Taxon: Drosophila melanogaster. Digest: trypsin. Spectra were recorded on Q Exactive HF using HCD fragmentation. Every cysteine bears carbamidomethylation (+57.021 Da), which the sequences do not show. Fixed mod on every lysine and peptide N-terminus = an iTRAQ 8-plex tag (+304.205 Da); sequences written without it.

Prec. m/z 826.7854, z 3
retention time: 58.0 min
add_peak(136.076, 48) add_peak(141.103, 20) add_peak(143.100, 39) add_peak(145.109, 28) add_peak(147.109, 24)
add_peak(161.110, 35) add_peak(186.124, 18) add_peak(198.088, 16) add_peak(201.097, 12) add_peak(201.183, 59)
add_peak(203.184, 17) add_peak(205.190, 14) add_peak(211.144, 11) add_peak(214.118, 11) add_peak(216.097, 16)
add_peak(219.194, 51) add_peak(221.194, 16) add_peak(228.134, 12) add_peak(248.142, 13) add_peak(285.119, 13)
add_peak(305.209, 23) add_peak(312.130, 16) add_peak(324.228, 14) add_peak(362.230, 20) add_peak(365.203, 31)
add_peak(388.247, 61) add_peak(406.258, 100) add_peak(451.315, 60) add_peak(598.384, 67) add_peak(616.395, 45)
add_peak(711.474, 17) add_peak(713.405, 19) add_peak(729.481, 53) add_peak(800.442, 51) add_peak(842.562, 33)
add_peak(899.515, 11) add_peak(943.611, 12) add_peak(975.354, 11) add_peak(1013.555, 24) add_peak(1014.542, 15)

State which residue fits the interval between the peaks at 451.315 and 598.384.
Gap of 147.069 observed, consistent with residue mass 147.068 for phenylalanine (F).

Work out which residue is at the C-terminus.
Lysine, i.e. K.

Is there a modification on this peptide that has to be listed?
Reportable modification: yes; phosphorylation on S8.

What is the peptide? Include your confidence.
TPLLLTNS(ph)QINVSDFK
Estimated probability: 90%
Alternative assignments: TPLLLT(ph)NSQINVSDFK (5%)

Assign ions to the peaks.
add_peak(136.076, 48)[unassigned] add_peak(141.103, 20)[unassigned] add_peak(143.100, 39)[unassigned] add_peak(145.109, 28)[unassigned] add_peak(147.109, 24)[unassigned]
add_peak(161.110, 35)[unassigned] add_peak(186.124, 18)[NV-CO internal] add_peak(198.088, 16)[TN-H2O internal] add_peak(201.097, 12)[unassigned] add_peak(201.183, 59)[unassigned]
add_peak(203.184, 17)[unassigned] add_peak(205.190, 14)[unassigned] add_peak(211.144, 11)[PL internal] add_peak(214.118, 11)[NV internal] add_peak(216.097, 16)[TN internal]
add_peak(219.194, 51)[unassigned] add_peak(221.194, 16)[unassigned] add_peak(228.134, 12)[IN internal] add_peak(248.142, 13)[unassigned] add_peak(285.119, 13)[unassigned]
add_peak(305.209, 23)[cleaved tag] add_peak(312.130, 16)[unassigned] add_peak(324.228, 14)[PLL internal] add_peak(362.230, 20)[unassigned] add_peak(365.203, 31)[unassigned]
add_peak(388.247, 61)[unassigned] add_peak(406.258, 100)[b1+] add_peak(451.315, 60)[y1+] add_peak(598.384, 67)[y2+] add_peak(616.395, 45)[b3+]
add_peak(711.474, 17)[b4-H2O+] add_peak(713.405, 19)[y3+] add_peak(729.481, 53)[b4+] add_peak(800.442, 51)[y4+] add_peak(842.562, 33)[b5+]
add_peak(899.515, 11)[y5+] add_peak(943.611, 12)[b6+] add_peak(975.354, 11)[unassigned] add_peak(1013.555, 24)[y6+] add_peak(1014.542, 15)[unassigned]

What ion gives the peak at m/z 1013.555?
That peak, m/z 1013.555, is y6+: the last 6 residues (NVSDFK), charge 1+.

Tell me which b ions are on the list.
b1, b3, b4, b5 and b6.

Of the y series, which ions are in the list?
y1, y2, y3, y4, y5 and y6.

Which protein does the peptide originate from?
GH11706p (Dmel\CG14355, Q9VFM5), residues 67 to 82.